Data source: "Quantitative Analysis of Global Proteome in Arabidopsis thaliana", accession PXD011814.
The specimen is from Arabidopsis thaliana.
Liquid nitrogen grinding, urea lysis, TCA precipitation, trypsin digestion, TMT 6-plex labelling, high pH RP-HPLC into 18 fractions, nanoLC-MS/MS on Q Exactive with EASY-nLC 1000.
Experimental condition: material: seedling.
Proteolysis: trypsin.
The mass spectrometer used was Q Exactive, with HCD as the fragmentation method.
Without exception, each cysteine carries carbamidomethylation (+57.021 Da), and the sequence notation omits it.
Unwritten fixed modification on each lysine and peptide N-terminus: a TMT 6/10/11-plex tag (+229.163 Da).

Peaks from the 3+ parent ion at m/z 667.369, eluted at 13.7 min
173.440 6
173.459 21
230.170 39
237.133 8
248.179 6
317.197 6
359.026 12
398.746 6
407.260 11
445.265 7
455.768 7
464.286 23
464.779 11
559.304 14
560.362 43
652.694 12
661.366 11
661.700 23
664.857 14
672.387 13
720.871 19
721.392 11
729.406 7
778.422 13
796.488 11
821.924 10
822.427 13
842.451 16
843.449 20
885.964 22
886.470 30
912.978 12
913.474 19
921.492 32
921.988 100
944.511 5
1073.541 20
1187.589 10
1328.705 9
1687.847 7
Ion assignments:
| m/z | ion |
|---|---|
| 560.362 | y3 +PSK |
| 407.260 | y5 2+ +PR |
| 464.286 | y6 2+ +N |
| 1328.705 | y10 |
| 664.857 | y10 2+ |
| 721.392 | y11 2+ +L |
| 778.422 | y12 2+ +N |
| 842.451 | y13 2+ +Q |
| 317.197 | b1 +S |
| 445.265 | b2 +Q |
| 559.304 | b3 +N |
| 672.387 | b4 +L |
| 729.406 | b5 +G |
| 843.449 | b6 +N |
| 944.511 | b7 +T |
| 1073.541 | b8 +E |
| 1187.589 | b9 +N |
| 720.871 | b11 2+ +PR |
| 796.488 | y5-NH3 |
| 398.746 | y5-NH3 2+ |
| 455.768 | y6-NH3 2+ |
| 661.366 | precursor-H2O 3+ |
| 661.700 | precursor-NH3 3+ |
| 230.170 | whole tag |
Peptide matches:
1. SQNLGNTENPRPSK [high]
Mods: only the fixed ones
Elemental formula: C78[13C]8H144N24[15N]2O28
Bond coverage: 10 of 13
Observed mass: 1999.085 Da
Order not fixed by the main ion series: P10-R11, P12-K14